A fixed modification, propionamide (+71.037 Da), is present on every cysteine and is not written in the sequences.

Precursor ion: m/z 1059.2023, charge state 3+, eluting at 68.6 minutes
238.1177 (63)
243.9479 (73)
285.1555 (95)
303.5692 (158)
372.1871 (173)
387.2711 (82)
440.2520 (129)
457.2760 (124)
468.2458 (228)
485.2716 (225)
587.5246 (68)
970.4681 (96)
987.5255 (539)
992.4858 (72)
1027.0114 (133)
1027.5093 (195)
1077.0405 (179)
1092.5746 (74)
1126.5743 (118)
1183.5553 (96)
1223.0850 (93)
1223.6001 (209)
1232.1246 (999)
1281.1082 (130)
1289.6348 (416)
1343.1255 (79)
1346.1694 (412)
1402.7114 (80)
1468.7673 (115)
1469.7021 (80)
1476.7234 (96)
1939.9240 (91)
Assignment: SLGNIIDPDVVINGGQDHSKEPPYGADVLR [very likely, 90%]
Modifications: none
Chemical formula: C138H219N39O47
Mass error: -3.0 ppm
Share of listed intensity explained: 76%
Protein match: Isoleucine--tRNA ligase, mitochondrial (IARS2, G3MWG4)
Location: 668-697
Organism: Bos taurus
Observed mass: 3174.585 Da
Order not shown by the fragments: S1-N4, P8-V11, N13-D17, H18-E21, P22-D27, V28-R30
Peak labels:
238.1177 (63) = unassigned
243.9479 (73) = unassigned
285.1555 (95) = int(LGN)
303.5692 (158) = unassigned
372.1871 (173) = b4
387.2711 (82) = y3
440.2520 (129) = unassigned
457.2760 (124) = a5
468.2458 (228) = b5-17
485.2716 (225) = b5
587.5246 (68) = unassigned
970.4681 (96) = y18^2
987.5255 (539) = y9
992.4858 (72) = unassigned
1027.0114 (133) = y19^2
1027.5093 (195) = y19^2 13C
1077.0405 (179) = unassigned
1092.5746 (74) = unassigned
1126.5743 (118) = unassigned
1183.5553 (96) = unassigned
1223.0850 (93) = unassigned
1223.6001 (209) = y23-17^2
1232.1246 (999) = y23^2
1281.1082 (130) = y24-17^2
1289.6348 (416) = y24^2
1343.1255 (79) = unassigned
1346.1694 (412) = y25^2
1402.7114 (80) = y26^2
1468.7673 (115) = y13
1469.7021 (80) = unassigned
1476.7234 (96) = unassigned
1939.9240 (91) = y18

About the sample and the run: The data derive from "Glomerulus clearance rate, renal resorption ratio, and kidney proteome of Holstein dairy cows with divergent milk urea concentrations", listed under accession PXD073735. In terms of species, the sample is from Bos taurus. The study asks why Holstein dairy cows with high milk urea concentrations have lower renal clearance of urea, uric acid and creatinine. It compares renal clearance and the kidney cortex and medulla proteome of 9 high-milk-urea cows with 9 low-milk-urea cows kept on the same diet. Conditions of this sample: strain: German Holstein; material: kidney cortex and medulla; medium: total mixed ration, 15% crude protein. The protease here was trypsin. Note that the instrument was Q Exactive HF.